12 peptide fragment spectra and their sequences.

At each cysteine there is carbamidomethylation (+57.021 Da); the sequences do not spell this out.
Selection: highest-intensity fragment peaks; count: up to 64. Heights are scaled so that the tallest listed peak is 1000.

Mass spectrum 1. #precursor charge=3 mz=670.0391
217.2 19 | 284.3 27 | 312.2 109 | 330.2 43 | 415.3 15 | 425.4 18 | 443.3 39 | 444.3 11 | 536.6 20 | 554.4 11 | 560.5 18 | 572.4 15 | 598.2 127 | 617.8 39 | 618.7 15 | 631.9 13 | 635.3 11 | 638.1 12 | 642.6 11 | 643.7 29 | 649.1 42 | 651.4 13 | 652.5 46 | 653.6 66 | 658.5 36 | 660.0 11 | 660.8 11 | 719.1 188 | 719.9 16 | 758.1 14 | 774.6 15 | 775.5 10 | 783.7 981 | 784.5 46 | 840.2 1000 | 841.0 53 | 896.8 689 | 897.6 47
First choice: DTLIEMAYSLIEAGLIKK 0.90
Monoisotopic mass: 2007.0962 Da | Residues the ladder does not order: D1-T2, Y8-K18
Fragment assignments: 840.2 is y_15++ | 783.7 is y_14++ | 896.8 is y_16++ | 719.1 is y_13++ | 598.2 is y_16+++ | 312.2 is b_3-H2O+ | 653.6 is y_12++ | 330.2 is b_3+ | 443.3 is b_4+ | 617.8 is y_11++ | 444.3 is b_4+ iso1

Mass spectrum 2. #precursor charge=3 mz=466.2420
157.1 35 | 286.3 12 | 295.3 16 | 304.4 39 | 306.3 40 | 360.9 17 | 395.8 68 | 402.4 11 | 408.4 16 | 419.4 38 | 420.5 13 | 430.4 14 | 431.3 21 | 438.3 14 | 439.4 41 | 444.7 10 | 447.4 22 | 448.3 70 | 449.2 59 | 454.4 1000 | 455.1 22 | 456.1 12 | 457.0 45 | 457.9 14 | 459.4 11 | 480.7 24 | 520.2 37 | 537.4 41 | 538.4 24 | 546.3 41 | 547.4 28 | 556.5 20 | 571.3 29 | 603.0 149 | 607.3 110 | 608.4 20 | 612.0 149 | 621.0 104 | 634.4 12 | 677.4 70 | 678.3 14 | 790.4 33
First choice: GVEYDLLSTLMR 0.99
Monoisotopic mass: 1395.7068 Da | Source protein: Uncharacterized protein (A0A8W8KZA3) | Residues the ladder does not order: G1-V2, D5-L6, M11-R12
Fragment assignments: 612.0 is b_11++ or y_10-H2O++ | 603.0 is b_11-H2O++ | 607.3 is y_5+ | 621.0 is y_10++ | 677.4 is b_6+ | 395.8 is b_7++ | 449.2 is b_4+ | 537.4 is b_10-H2O++ | 439.4 is b_8++ | 306.3 is y_2+ | 304.4 is y_5++ | 419.4 is y_3+ | 520.2 is y_4+ | 790.4 is b_7+ | 480.7 is b_9-H2O++ | 431.3 is b_4-H2O+ | 556.5 is y_9++ | 608.4 is y_5+ iso1 | 678.3 is b_6+ iso1 | 420.5 is y_3+ iso1

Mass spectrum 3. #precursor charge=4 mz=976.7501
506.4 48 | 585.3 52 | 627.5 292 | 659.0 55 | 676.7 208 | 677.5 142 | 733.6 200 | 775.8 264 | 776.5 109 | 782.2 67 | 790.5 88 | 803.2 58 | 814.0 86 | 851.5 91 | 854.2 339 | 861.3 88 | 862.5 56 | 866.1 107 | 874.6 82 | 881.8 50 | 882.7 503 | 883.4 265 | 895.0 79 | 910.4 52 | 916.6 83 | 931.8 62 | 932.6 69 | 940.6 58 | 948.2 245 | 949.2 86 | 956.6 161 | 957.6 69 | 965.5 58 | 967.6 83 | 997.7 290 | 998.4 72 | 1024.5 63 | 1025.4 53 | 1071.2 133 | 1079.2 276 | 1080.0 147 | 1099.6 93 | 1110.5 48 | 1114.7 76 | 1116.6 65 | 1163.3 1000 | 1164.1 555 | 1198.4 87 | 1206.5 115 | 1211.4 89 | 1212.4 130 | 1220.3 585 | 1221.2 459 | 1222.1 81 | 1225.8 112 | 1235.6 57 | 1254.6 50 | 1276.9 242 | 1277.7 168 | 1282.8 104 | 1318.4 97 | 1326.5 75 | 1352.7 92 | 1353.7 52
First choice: ELPDEDKIELAVINPAYVMGPVINGSM(ox)STSSEVVKR 0.90
Monoisotopic mass: 3902.9646 Da | Residues the ladder does not order: E1-I8, E9-A11, P21-R36
Fragment assignments: 1163.3 is y_22++ | 1220.3 is y_23++ | 882.7 is y_17++ | 854.2 is y_16++ | 627.5 is b_11++ | 997.7 is y_19++ | 1079.2 is y_20++ | 775.8 is y_22+++ | 948.2 is y_18++ | 1276.9 is y_24++ | 733.6 is b_13++ | 1071.2 is b_19++ | 1099.6 is b_20++ | 1352.7 is b_12+ | 790.5 is b_14++ | 814.0 is y_23+++ | 874.6 is b_16++ | 1114.7 is y_21++ | 1326.5 is y_25++ | 940.6 is b_8+ | 1235.6 is b_11-H2O+ | 1353.7 is b_12+ iso1

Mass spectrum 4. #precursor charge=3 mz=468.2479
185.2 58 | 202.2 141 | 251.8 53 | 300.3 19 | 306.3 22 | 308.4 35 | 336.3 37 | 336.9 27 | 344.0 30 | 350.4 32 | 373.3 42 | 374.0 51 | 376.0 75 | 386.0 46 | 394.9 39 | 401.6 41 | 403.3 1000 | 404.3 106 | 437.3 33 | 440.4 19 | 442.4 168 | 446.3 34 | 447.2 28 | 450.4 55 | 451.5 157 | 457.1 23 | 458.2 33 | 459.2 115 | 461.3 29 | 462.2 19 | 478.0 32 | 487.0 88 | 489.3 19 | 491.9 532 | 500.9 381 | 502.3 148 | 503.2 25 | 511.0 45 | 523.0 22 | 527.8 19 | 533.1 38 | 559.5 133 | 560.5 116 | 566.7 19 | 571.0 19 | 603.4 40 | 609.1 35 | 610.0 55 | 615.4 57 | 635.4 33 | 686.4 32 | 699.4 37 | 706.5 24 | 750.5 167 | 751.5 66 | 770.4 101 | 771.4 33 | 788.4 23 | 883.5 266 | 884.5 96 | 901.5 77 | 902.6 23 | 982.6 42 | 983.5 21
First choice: EGFHFVALVPMR 0.99
Monoisotopic mass: 1401.7227 Da | Source protein: OTU domain-containing protein (A0A8W8HUV6) | Residues the ladder does not order: E1-G2, F3-V6, P10-R12
Fragment assignments: 403.3 is y_3+ | 491.9 is b_9-H2O++ | 500.9 is b_9++ | 883.5 is b_8-H2O+ | 442.4 is b_8-H2O++ | 451.5 is b_8++ | 502.3 is y_4+ | 202.2 is y_3++ | 404.3 is y_3+ iso1 | 770.4 is b_7-H2O+ | 884.5 is b_8-H2O+ iso1 | 901.5 is b_8+ | 615.4 is y_5+ | 982.6 is b_9-H2O+ | 394.9 is b_7++ | 699.4 is b_6-H2O+ | 609.1 is y_10++ | 771.4 is b_7-H2O+ iso1 | 686.4 is y_6+ | 503.2 is y_4+ iso1 | 788.4 is b_7+ | 902.6 is b_8+ iso1 | 983.5 is b_9-H2O+ iso1

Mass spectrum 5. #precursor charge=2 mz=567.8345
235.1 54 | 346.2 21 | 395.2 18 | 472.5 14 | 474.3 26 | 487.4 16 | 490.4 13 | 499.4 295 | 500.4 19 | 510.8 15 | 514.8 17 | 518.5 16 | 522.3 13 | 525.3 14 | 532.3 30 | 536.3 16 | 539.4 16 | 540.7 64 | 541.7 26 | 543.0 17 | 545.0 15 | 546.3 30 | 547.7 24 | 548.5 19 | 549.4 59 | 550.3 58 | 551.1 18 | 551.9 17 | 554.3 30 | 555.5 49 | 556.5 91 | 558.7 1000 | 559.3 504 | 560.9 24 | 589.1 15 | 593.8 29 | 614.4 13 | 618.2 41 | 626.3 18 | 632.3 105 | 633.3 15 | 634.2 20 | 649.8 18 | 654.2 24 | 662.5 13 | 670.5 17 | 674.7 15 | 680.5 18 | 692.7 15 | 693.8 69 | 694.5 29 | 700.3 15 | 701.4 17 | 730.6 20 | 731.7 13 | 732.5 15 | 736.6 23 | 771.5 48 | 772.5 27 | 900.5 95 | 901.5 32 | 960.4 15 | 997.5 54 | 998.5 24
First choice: HPEASLLLVR 0.99
Monoisotopic mass: 1133.6557 Da | Residues the ladder does not order: A4-R10
Fragment assignments: 558.7 is precursor-H2O++ | 499.4 is y_9++ | 900.5 is y_8+ | 235.1 is b_2+ | 997.5 is y_9+ | 771.5 is y_7+ | 901.5 is y_8+ iso1 | 772.5 is y_7+ iso1 | 998.5 is y_9+ iso1 | 346.2 is b_3-H2O+

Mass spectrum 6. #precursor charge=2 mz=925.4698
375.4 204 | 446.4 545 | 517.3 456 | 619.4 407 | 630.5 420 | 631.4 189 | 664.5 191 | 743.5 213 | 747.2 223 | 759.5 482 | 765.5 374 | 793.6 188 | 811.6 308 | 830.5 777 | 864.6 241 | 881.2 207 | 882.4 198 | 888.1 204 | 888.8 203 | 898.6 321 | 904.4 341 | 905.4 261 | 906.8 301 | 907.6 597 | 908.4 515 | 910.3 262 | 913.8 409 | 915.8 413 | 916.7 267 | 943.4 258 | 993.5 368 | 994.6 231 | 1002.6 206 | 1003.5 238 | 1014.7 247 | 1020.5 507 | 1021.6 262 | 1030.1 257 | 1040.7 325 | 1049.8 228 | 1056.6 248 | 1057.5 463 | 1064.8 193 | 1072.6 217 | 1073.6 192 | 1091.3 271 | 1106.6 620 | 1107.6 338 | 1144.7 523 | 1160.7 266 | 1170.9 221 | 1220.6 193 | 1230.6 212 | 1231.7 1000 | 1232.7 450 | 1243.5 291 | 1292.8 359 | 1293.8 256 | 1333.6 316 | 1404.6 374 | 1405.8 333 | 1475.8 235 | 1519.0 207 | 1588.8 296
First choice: DIENFSSNIAELAALSR 0.99
Monoisotopic mass: 1848.9218 Da | Residues the ladder does not order: D1-I2, N4-F5, N8-I9, S16-R17
Fragment assignments: 1231.7 is y_12+ | 830.5 is y_8+ | 446.4 is y_4+ | 1144.7 is y_11+ | 1020.5 is b_9+ | 759.5 is y_7+ | 1057.5 is y_10+ | 517.3 is y_5+ | 1232.7 is y_12+ iso1 | 630.5 is y_6+ | 619.4 is b_5+ | 1404.6 is b_13+ | 1405.8 is b_13+ iso1 | 1333.6 is b_12+ | 811.6 is y_15++ | 1588.8 is b_15+ | 1021.6 is b_9+ iso1 | 1003.5 is b_9-NH3+ | 1475.8 is b_14+ | 747.2 is y_14++ | 375.4 is y_3+ | 1220.6 is b_11+ | 631.4 is y_6+ iso1

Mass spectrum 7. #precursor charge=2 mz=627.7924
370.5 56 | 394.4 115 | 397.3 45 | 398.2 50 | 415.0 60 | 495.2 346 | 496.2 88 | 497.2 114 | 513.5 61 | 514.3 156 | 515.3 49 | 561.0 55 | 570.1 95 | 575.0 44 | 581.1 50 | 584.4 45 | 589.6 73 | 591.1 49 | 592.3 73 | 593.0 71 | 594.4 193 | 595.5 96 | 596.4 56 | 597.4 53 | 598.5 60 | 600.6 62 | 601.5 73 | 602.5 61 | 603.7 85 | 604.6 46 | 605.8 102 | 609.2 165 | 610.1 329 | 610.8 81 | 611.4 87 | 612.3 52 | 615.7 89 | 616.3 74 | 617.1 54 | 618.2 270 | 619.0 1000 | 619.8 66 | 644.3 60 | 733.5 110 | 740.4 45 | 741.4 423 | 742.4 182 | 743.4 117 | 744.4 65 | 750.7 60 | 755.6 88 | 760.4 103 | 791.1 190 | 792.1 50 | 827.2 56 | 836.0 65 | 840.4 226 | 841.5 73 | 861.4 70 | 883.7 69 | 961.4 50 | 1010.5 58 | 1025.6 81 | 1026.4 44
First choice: DNGQVFVTSCK 0.99
Monoisotopic mass: 1253.5710 Da | Residues the ladder does not order: D1-N2, G3-Q4, S9-K11
Fragment assignments: 619.0 is precursor-H2O++ | 741.4 is y_6+ | 495.2 is y_4+ | 840.4 is y_7+ | 594.4 is y_5+ | 514.3 is b_5+ | 497.2 is b_5-NH3+ | 760.4 is b_7+ | 595.5 is y_5+ iso1 | 1025.6 is y_9+ | 841.5 is y_7+ iso1 | 861.4 is b_8+ | 644.3 is b_6-NH3+ | 398.2 is b_4-NH3+ | 515.3 is b_5+ iso1 | 397.3 is b_4-H2O+ | 1026.4 is y_9+ iso1

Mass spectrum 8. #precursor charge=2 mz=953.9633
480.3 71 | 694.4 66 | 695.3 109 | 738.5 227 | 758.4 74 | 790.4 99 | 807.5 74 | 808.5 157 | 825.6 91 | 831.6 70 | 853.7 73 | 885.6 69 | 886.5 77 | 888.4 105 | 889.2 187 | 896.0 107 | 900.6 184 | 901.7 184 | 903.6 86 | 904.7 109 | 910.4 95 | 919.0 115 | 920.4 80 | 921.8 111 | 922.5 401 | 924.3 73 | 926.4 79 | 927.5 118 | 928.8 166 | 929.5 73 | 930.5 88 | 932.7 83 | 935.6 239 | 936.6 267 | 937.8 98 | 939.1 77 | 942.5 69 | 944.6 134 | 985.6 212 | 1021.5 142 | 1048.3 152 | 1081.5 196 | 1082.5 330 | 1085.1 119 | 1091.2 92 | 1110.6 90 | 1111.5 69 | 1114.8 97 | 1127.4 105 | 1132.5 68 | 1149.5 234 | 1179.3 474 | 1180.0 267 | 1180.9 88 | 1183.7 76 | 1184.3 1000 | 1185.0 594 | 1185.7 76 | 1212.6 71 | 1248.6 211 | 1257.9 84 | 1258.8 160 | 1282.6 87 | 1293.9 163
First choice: DLTTEVVQVNLNDGM(ox)DK 0.90
Monoisotopic mass: 1905.8990 Da | Residues the ladder does not order: D1-V6, N12-K17
Fragment assignments: 922.5 is y_8+ | 1082.5 is b_10-NH3+ | 1149.5 is y_10+ | 985.6 is b_9+ | 1248.6 is y_11+ | 808.5 is y_7+ | 1021.5 is y_9+ | 695.3 is y_6+ | 790.4 is y_7-H2O+ | 886.5 is b_8+ | 758.4 is b_7+ | 1212.6 is b_11+ | 1132.5 is y_10-NH3+

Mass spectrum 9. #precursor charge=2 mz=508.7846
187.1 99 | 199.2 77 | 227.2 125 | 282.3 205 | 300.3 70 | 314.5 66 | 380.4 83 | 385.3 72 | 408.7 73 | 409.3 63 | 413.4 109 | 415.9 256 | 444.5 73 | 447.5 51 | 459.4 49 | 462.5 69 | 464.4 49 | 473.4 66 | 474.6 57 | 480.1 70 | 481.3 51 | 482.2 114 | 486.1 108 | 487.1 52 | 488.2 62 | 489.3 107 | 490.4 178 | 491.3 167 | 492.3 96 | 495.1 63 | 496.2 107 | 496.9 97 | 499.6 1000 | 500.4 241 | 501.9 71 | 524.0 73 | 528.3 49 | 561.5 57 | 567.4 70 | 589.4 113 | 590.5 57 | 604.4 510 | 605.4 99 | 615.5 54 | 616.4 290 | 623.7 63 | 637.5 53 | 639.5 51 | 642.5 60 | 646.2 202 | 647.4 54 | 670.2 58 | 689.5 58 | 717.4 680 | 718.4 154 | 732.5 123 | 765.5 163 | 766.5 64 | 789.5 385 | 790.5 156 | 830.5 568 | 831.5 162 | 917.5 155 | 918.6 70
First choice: VSILDNLDK 0.99
Monoisotopic mass: 1015.5550 Da | Residues the ladder does not order: L7-K9
Fragment assignments: 499.6 is precursor-H2O++ | 717.4 is y_6+ | 830.5 is y_7+ | 604.4 is y_5+ | 415.9 is y_7++ | 282.3 is b_3-H2O+ | 831.5 is y_7+ iso1 | 917.5 is y_8+ | 718.4 is y_6+ iso1 | 413.4 is b_4+ | 489.3 is y_4+ | 605.4 is y_5+ iso1 | 187.1 is b_2+ | 385.3 is a_4+ | 300.3 is b_3+ | 918.6 is y_8+ iso1 | 642.5 is b_6+ | 528.3 is b_5+ | 459.4 is y_8++

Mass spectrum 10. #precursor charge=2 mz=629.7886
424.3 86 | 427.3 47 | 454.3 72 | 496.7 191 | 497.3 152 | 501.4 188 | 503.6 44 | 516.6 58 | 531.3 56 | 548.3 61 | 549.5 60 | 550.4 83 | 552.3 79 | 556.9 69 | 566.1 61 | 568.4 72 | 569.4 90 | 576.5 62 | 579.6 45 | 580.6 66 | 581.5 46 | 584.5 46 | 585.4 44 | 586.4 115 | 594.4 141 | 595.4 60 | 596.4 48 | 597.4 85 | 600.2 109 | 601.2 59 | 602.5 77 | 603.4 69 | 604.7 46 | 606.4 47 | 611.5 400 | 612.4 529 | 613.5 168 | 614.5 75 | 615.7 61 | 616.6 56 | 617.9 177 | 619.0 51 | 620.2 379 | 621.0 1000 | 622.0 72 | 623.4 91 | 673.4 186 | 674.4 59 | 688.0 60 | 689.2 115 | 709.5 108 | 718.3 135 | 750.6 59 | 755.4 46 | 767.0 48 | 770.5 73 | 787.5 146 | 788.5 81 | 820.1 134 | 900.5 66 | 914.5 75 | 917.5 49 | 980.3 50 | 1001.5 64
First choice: EGASGSFAQYNK 0.99
Monoisotopic mass: 1257.5626 Da | Residues the ladder does not order: E1-A3, G5-S6, Y10-K12
Fragment assignments: 621.0 is precursor-H2O++ | 501.4 is y_9++ | 689.2 is b_8-H2O+ | 623.4 is y_5+ | 424.3 is y_3+ | 552.3 is y_4+ | 914.5 is y_8+ | 770.5 is y_6+ | 1001.5 is y_9+ | 606.4 is y_5-NH3+

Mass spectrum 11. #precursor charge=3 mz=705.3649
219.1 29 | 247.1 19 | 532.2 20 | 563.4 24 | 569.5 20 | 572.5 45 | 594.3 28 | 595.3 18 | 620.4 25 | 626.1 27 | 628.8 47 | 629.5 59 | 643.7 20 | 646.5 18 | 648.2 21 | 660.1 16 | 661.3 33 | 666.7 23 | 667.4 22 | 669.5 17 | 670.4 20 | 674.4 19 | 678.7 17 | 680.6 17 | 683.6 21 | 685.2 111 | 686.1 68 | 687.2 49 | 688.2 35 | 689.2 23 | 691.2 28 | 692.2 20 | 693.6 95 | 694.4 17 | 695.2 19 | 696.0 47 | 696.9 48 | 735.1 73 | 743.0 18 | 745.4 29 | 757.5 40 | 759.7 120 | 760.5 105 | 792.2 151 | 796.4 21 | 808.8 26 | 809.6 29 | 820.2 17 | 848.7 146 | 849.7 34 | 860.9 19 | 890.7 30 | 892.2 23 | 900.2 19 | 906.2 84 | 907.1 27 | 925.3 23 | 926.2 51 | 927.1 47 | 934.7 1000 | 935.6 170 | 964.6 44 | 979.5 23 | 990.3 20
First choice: DMGDLNVIIEEKPGSEIVR 0.99
Monoisotopic mass: 2113.0725 Da | Source protein: Deleted in malignant brain tumors 1 protein (A0A8W8NNA0) | Residues the ladder does not order: D1-M2, E10-K12, P13-R19
Fragment assignments: 934.7 is y_17++ | 792.2 is y_14++ | 848.7 is y_15++ | 685.2 is y_12++ | 906.2 is y_16++ | 735.1 is y_13++ | 572.5 is y_10++ | 757.5 is y_7+ | 219.1 is a_2+ | 745.4 is b_7+

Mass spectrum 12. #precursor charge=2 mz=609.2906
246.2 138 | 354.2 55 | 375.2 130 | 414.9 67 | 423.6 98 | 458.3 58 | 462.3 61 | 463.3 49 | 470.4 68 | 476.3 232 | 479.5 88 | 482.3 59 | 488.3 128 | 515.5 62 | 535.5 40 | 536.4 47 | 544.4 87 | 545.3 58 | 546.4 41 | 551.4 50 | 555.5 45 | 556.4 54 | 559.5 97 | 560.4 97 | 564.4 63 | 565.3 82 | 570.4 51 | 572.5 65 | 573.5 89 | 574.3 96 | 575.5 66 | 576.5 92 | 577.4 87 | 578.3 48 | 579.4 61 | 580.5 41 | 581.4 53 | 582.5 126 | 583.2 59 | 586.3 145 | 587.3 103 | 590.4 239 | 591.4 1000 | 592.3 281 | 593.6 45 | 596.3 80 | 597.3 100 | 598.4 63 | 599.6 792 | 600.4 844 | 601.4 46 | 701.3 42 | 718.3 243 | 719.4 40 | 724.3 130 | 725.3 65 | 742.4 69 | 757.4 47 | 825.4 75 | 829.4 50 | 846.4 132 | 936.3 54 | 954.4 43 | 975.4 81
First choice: ELEQNQTEAR 0.99
Monoisotopic mass: 1216.5684 Da | Source protein: Uncharacterized protein (A0A8W8IF89) | Residues the ladder does not order: E1-L2, N5-Q6, A9-R10
Fragment assignments: 600.4 is precursor-H2O++ | 718.3 is y_6+ | 476.3 is y_4+ | 586.3 is y_5-H2O+ or a_5+ | 246.2 is y_2+ | 846.4 is y_7+ | 724.3 is b_6-H2O+ | 375.2 is y_3+ | 488.3 is y_8++ | 597.3 is b_5-NH3+ | 975.4 is y_8+ | 596.3 is b_5-H2O+ | 825.4 is b_7-H2O+ | 742.4 is b_6+ | 482.3 is b_4-H2O+ | 458.3 is y_4-H2O+ | 354.2 is b_3-H2O+ | 829.4 is y_7-NH3+ | 954.4 is b_8-H2O+ | 701.3 is y_6-NH3+ | 719.4 is y_6+ iso1

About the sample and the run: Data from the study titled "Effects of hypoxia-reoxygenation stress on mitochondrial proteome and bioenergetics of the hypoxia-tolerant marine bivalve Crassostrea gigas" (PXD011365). The biological material was derived from Magallana gigas. Proteins were digested with trypsin. Fragments were measured at unit resolution, so match them within 0.5 m/z.